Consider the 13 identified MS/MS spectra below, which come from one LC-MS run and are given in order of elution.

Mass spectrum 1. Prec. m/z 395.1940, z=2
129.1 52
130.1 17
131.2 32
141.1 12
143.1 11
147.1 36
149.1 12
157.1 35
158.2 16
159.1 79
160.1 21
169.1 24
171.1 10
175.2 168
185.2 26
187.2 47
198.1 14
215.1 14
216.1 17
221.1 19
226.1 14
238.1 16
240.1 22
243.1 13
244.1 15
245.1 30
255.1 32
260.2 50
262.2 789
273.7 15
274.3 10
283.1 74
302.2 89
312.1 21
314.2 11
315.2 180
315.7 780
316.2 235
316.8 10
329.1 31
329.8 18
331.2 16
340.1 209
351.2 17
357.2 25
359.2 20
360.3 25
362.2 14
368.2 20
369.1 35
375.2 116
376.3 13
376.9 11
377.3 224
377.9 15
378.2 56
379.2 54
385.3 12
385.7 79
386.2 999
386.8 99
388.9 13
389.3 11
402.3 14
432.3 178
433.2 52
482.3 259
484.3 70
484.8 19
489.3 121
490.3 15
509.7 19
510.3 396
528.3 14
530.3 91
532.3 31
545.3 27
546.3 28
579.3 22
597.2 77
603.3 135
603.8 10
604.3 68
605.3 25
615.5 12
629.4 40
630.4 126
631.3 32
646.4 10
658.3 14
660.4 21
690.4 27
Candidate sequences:
- EGGGGGISR (high, 99%)
Mass error: -5.4 ppm
Matched intensity: 52%
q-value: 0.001
Fragment annotation: {"157.1": "y1-H2O", "159.1": "a2", "169.1": "b2-H2O", "175.2": "y1", "187.2": "b2", "262.2": "y2", "283.1": "b4-H2O", "302.2": "y7++", "340.1": "b5-H2O", "357.2": "y3-H2O", "375.2": "y3", "376.3": "y3 M+1", "386.2": "prec-H2O++", "432.3": "y4", "433.2": "y4 M+1", "489.3": "y5", "490.3": "y5 M+1", "510.3": "b7-H2O", "546.3": "y6", "597.2": "b8-H2O", "603.3": "y7", "660.4": "y8"}

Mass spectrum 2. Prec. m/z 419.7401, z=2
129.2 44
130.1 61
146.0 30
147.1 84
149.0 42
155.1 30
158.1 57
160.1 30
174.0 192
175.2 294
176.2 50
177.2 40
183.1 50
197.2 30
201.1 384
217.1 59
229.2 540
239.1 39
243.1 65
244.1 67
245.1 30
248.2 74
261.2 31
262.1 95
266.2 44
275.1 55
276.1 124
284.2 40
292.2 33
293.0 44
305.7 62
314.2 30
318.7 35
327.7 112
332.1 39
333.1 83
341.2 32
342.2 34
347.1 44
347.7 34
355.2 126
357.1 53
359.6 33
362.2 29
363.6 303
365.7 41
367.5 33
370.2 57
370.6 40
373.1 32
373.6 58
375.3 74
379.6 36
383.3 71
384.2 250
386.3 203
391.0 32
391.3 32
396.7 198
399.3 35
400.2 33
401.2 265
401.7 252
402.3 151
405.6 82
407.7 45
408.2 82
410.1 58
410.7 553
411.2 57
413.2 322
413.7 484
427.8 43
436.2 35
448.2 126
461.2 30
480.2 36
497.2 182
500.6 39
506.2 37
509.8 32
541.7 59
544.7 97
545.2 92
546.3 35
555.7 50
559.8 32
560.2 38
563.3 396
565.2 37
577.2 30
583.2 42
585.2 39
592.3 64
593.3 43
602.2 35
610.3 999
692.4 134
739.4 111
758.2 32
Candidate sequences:
- VEINVHK (high, 98%)
Mass error: -6.2 ppm
Matched intensity: 31%
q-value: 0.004
Fragment annotation: {"130.1": "y1-NH3", "147.1": "y1", "201.1": "a2", "229.2": "b2", "284.2": "y2", "314.2": "a3", "342.2": "b3", "383.3": "y3", "410.7": "prec-H2O++", "497.2": "y4", "610.3": "y5", "692.4": "b6", "739.4": "y6"}

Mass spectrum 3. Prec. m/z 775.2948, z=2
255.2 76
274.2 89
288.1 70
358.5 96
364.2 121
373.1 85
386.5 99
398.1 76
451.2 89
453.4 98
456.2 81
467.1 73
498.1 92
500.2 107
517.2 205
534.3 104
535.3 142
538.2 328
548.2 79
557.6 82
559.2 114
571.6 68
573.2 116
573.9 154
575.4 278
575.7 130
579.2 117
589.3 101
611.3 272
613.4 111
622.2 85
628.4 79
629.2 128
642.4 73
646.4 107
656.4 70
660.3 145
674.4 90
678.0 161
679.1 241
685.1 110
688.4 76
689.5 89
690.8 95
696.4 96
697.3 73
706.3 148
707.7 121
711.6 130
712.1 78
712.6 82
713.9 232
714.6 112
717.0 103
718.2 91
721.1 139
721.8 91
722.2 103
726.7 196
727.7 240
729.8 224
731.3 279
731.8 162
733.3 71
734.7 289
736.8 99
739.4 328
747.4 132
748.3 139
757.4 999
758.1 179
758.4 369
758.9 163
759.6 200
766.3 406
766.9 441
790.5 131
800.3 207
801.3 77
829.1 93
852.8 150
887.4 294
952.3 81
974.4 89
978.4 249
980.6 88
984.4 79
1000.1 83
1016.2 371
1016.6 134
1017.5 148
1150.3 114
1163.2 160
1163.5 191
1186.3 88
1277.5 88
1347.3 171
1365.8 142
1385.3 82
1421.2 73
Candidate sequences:
- GQSNFESDM(+15.99)SSC(+57.02)GK (high, 99%)
Mass error: -4.5 ppm
Matched intensity: 20%
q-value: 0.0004
Fragment annotation: {"255.2": "b3-H2O", "364.2": "y3", "451.2": "y4", "517.2": "b5-NH3", "534.3": "b5", "538.2": "y5", "646.4": "b6-NH3", "685.1": "y6", "733.3": "b7-NH3", "766.3": "prec-H2O++", "800.3": "y7", "801.3": "y7 M+1", "887.4": "y8", "984.4": "a9", "1016.2": "y9", "1163.5": "y10", "1186.3": "b11", "1277.5": "y11"}

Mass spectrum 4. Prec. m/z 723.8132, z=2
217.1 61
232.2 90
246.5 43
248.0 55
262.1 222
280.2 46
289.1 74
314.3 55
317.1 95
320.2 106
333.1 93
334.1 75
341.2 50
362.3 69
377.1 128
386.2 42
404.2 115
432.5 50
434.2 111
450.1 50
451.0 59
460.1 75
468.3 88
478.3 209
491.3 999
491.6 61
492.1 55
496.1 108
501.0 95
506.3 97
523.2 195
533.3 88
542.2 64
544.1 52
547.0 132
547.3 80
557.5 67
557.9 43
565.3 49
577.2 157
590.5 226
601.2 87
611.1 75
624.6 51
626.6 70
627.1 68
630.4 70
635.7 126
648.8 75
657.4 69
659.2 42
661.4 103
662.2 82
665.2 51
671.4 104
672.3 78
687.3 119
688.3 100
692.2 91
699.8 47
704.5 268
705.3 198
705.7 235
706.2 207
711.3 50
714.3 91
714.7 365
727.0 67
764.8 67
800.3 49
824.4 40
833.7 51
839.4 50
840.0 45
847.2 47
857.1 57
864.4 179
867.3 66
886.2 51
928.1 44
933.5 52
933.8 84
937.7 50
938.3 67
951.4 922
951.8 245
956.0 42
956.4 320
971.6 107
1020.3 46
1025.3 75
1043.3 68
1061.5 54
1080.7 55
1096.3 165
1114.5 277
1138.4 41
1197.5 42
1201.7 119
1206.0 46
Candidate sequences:
- TGSSYSC(+57.02)NVSATGR (high, 99%)
Mass error: -6.0 ppm
Matched intensity: 43%
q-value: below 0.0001
Fragment annotation: {"232.2": "y2", "333.1": "y3 or b4", "386.2": "y4-H2O", "404.2": "y4", "468.3": "a5", "478.3": "b5-H2O", "491.3": "y5", "496.1": "b5", "565.3": "b6-H2O", "590.5": "y6", "687.3": "y7-NH3", "704.5": "y7", "714.7": "prec-H2O++", "839.4": "b8-H2O", "864.4": "y8", "933.5": "y9-H2O", "938.3": "b9-H2O", "951.4": "y9", "956.4": "b9", "1043.3": "b10", "1114.5": "y10 or b11", "1197.5": "b12-H2O", "1201.7": "y11"}

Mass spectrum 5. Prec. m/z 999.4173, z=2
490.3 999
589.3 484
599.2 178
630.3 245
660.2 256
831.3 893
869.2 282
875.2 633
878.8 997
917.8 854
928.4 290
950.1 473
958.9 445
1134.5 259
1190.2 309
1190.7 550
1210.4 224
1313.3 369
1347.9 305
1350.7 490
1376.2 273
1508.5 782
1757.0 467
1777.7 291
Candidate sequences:
- AAVDSGM(+15.99)C(+57.02)PNDM(+15.99)QVGQTGK (fairly high, 90%)
Mass error: -4.4 ppm
Matched intensity: 52%
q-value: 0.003
Fragment annotation: {"490.3": "y5", "589.3": "y6", "630.3": "b7-H2O", "878.8": "y16++", "928.4": "y17++", "1134.5": "b11", "1190.7": "y11", "1350.7": "y12", "1508.5": "b14", "1757.0": "y16", "1777.7": "b17-NH3"}

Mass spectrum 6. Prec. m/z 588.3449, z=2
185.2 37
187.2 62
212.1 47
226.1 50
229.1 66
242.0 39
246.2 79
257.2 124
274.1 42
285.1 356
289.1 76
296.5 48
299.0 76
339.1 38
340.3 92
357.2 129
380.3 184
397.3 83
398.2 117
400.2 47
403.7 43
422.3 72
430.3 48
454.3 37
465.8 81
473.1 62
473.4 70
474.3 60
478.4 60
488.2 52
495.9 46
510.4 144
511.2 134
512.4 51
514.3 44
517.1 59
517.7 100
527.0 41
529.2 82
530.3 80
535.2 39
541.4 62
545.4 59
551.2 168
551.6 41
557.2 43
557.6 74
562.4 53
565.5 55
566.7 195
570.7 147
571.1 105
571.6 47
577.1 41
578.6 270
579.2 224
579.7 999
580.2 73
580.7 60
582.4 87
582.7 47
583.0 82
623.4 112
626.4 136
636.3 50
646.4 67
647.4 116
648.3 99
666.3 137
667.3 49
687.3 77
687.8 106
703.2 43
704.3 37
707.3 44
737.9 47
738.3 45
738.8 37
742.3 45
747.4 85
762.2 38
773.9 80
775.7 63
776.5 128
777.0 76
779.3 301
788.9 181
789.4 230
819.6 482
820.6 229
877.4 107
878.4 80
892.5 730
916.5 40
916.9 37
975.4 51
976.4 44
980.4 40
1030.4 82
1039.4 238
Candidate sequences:
- GGNQPVLLHIK (high, 99%)
Mass error: -5.9 ppm
Matched intensity: 30%
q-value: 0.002
Fragment annotation: {"212.1": "b3-NH3", "229.1": "b3", "339.1": "b4-H2O", "340.3": "b4-NH3", "357.2": "b4", "380.3": "y3-NH3", "397.3": "y3", "454.3": "b5", "510.4": "y4", "535.2": "b6-H2O", "579.7": "prec-H2O++", "623.4": "y5", "666.3": "b7", "667.3": "b7 M+1", "779.3": "b8", "819.6": "y7", "820.6": "y7 M+1", "916.5": "b9"}

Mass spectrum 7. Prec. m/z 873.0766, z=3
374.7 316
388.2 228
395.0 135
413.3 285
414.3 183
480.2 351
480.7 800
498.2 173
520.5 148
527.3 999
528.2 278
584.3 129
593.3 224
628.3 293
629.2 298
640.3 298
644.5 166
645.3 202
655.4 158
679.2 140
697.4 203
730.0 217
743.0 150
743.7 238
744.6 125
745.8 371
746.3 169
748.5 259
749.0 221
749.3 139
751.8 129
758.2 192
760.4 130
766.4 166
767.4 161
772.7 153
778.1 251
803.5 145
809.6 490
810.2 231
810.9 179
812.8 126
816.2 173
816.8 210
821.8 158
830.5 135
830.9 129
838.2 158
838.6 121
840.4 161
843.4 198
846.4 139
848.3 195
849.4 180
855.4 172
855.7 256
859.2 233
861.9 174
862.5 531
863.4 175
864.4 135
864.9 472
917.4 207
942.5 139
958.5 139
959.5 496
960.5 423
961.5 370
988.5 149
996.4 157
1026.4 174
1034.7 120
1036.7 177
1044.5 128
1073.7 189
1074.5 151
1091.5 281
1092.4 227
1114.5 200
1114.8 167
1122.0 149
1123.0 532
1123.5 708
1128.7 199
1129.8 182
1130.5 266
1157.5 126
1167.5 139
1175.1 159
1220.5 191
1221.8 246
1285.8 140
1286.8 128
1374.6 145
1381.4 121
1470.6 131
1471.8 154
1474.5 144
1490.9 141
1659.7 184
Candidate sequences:
- (+42.01)-MLSPGKEEVDNSSQNPPHTPASPR (high, 99%)
Mass error: -6.1 ppm
Matched intensity: 21%
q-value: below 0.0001
Fragment annotation: {"413.3": "y4-NH3", "480.7": "y9++", "527.3": "y5", "628.3": "y6", "745.8": "y14++", "862.5": "y8", "863.4": "y8 M+1", "942.5": "y9-NH3", "959.5": "y9", "1123.0": "y21++"}

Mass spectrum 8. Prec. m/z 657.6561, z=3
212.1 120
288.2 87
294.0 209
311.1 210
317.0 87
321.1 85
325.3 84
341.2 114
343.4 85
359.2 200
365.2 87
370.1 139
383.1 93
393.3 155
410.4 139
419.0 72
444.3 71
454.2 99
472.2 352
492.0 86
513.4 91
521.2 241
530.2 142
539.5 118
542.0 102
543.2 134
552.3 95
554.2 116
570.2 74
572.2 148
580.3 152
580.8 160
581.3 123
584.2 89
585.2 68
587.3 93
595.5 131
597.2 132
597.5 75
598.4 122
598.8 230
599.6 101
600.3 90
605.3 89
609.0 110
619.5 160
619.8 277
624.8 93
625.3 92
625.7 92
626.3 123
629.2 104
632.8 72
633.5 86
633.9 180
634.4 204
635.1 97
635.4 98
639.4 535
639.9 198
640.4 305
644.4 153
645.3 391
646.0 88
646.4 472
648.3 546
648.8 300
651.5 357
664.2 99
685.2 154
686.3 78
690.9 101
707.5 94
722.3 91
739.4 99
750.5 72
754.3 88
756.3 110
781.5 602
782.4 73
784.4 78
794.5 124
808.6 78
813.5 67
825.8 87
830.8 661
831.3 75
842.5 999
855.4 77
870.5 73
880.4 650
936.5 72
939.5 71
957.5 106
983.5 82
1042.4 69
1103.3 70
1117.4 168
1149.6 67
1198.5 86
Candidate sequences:
- NPVVPHPLC(+57.02)YSGETVSSK (high, 99%)
Mass error: -5.2 ppm
Matched intensity: 23%
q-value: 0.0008
Fragment annotation: {"212.1": "b2", "311.1": "b3", "321.1": "y3", "521.2": "y5", "626.3": "b6-H2O", "632.8": "b11++", "644.4": "b6", "664.2": "y12++", "707.5": "y7", "781.5": "y14++", "794.5": "y8", "825.8": "b15++", "830.8": "y15++", "880.4": "y16++", "939.5": "y9-H2O", "957.5": "y9", "1117.4": "y10"}

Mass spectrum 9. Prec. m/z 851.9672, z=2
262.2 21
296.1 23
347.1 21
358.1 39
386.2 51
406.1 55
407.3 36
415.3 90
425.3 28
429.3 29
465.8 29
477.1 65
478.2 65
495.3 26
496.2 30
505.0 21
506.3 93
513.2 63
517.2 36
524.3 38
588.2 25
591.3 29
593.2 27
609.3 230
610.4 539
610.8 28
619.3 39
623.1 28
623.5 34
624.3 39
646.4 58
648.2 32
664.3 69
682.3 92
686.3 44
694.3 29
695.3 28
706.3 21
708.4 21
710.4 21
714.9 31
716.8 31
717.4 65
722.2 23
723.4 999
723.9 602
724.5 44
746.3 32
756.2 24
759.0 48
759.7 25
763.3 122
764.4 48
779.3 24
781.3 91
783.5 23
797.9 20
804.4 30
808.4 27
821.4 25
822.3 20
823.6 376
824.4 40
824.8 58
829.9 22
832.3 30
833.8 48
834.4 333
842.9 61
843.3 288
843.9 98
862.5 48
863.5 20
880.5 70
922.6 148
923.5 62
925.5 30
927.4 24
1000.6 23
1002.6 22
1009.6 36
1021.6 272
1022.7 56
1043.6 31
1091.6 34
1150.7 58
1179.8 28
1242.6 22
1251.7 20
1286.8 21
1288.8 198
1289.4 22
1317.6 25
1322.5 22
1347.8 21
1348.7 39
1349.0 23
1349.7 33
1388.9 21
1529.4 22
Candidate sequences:
- EGAPPTEVVPAAVVAPAK (high, 99%)
Mass error: -6.0 ppm
Matched intensity: 40%
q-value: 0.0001
Fragment annotation: {"386.2": "y4", "664.3": "b7-H2O", "682.3": "b7", "723.4": "y15++", "763.3": "b8-H2O", "781.3": "b8", "823.6": "y9", "824.4": "y9 M+1", "843.3": "prec-H2O++", "843.9": "prec-NH3++", "862.5": "b9-H2O", "863.5": "b9-H2O M+1", "880.5": "b9", "922.6": "y10", "923.5": "y10 M+1", "1021.6": "y11", "1022.7": "y11 M+1", "1091.6": "a12", "1150.7": "y12", "1251.7": "y13"}

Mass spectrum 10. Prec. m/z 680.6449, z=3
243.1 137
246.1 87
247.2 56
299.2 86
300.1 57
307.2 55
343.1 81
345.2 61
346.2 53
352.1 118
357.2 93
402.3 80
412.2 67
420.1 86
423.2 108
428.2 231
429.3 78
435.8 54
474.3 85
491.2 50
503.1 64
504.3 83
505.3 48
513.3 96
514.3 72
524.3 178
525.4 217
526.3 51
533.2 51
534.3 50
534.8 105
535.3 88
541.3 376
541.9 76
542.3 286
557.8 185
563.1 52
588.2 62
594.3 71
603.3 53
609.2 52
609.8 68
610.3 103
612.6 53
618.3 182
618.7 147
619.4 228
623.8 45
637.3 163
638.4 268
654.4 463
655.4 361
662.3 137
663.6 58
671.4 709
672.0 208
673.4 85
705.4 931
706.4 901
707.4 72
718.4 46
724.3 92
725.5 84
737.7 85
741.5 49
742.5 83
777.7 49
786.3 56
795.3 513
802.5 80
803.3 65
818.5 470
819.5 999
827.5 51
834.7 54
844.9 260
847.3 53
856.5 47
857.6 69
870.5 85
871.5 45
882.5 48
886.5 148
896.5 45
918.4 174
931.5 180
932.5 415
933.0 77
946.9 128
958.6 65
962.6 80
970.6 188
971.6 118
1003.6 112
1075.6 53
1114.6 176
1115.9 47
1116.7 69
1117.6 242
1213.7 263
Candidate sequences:
- FGFVDEGGRIDEDEEVAR (fairly high, 90%)
Mass error: -5.1 ppm
Matched intensity: 14%
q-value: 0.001
Fragment annotation: {"246.1": "y2", "345.2": "y3", "352.1": "b3", "474.3": "y4", "603.3": "y5", "662.3": "b12++", "673.4": "y12++", "718.4": "y6", "724.3": "a7", "737.7": "y13++", "795.3": "y14++", "844.9": "y15++", "847.3": "y7", "918.4": "y16++", "946.9": "y17++", "962.6": "y8", "1075.6": "y9"}

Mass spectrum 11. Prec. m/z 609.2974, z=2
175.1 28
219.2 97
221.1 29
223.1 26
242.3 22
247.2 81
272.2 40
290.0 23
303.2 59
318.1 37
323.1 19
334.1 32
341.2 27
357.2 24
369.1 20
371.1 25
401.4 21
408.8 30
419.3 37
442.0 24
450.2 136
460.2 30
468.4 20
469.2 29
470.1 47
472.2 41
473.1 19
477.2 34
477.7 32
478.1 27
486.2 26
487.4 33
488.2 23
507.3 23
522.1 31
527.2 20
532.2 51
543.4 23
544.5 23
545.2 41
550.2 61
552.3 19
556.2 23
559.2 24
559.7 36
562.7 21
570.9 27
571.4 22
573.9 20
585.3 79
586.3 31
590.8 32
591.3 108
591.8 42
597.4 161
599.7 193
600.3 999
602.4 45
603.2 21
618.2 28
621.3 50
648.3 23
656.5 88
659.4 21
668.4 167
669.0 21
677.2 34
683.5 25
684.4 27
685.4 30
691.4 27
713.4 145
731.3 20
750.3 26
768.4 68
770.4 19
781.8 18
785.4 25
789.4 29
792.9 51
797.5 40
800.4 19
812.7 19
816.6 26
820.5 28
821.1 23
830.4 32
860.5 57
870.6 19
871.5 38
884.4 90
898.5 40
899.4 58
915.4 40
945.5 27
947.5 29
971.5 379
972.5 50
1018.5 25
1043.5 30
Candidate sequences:
- VFSSEAFFQR (high, 99%)
Mass error: -6.1 ppm
Matched intensity: 48%
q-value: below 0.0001
Fragment annotation: {"175.1": "y1", "219.2": "a2", "247.2": "b2", "303.2": "y2", "334.1": "b3", "450.2": "y3", "532.2": "b5-H2O", "550.2": "b5", "597.4": "y4", "600.3": "prec-H2O++", "621.3": "b6", "668.4": "y5", "768.4": "b7", "884.4": "y7", "915.4": "b8", "971.5": "y8", "972.5": "y8 M+1", "1043.5": "b9"}

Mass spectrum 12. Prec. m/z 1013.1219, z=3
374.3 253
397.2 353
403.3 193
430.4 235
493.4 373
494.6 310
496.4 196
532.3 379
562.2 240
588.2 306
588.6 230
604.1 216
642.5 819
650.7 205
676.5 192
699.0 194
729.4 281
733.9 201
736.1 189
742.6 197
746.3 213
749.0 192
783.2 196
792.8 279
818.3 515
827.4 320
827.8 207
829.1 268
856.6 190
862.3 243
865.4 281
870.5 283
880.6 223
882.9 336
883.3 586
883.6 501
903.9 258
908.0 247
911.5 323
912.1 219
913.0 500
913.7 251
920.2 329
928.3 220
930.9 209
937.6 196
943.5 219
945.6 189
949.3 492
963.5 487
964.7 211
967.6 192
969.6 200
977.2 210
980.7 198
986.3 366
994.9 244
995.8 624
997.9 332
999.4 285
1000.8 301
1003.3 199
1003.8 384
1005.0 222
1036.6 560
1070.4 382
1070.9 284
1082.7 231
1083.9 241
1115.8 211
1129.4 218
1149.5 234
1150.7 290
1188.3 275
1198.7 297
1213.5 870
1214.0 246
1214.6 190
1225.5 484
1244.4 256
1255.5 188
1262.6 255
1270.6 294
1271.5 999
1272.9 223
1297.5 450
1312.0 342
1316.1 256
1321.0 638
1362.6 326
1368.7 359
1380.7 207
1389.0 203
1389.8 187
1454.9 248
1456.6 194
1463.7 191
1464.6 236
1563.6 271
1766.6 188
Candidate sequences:
- APEVVDTDAAEDPAAEGHILSMTEPNDSR (high, 99%)
Mass error: -5.9 ppm
Matched intensity: 27%
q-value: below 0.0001
Fragment annotation: {"397.2": "b4", "496.4": "b5", "588.2": "y5", "818.3": "y7", "827.4": "b8", "829.1": "y15++", "913.0": "y17++", "949.3": "y8", "969.6": "b10", "1036.6": "y9", "1070.4": "y20++", "1149.5": "y10", "1213.5": "b12", "1214.0": "y23++", "1225.5": "b24++", "1262.6": "y11", "1271.5": "y24++", "1321.0": "y25++", "1389.0": "b27++", "1456.6": "y13"}

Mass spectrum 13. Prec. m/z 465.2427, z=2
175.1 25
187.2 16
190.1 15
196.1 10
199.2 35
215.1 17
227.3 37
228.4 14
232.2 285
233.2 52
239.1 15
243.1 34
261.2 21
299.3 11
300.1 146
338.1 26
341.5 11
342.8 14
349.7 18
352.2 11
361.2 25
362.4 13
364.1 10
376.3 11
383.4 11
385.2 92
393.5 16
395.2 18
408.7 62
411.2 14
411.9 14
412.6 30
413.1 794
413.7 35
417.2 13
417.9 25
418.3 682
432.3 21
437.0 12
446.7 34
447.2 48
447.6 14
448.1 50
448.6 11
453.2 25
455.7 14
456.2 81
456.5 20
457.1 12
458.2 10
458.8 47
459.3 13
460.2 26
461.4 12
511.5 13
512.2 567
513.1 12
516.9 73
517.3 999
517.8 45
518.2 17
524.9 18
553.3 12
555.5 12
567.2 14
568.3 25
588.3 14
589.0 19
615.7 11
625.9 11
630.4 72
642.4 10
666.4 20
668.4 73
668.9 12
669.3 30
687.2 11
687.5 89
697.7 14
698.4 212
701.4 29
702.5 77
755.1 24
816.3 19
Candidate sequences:
- (+42.01)-AEGIVWGR (high, 99%)
Mass error: -6.3 ppm
Matched intensity: 73%
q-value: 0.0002
Fragment annotation: {"175.1": "y1", "232.2": "y2", "243.1": "b2", "300.1": "b3", "385.2": "a4", "408.7": "y7++", "413.1": "b4", "418.3": "y3", "456.2": "prec-H2O++", "512.2": "b5", "513.1": "b5 M+1", "517.3": "y4", "630.4": "y5", "687.5": "y6", "698.4": "b6"}

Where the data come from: Sample: Prymnesium parvum. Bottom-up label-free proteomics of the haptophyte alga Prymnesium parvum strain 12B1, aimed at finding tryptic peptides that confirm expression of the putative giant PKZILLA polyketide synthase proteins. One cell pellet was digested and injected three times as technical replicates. Sample details: strain: 12B1; material: lyophilized cell pellet; extract: tryptic peptides (urea/SDS lysate). Digestion was done with trypsin. Recorded with CID fragmentation (instrument: Orbitrap Fusion). Fragment masses are of low resolution, good to about 0.5 m/z.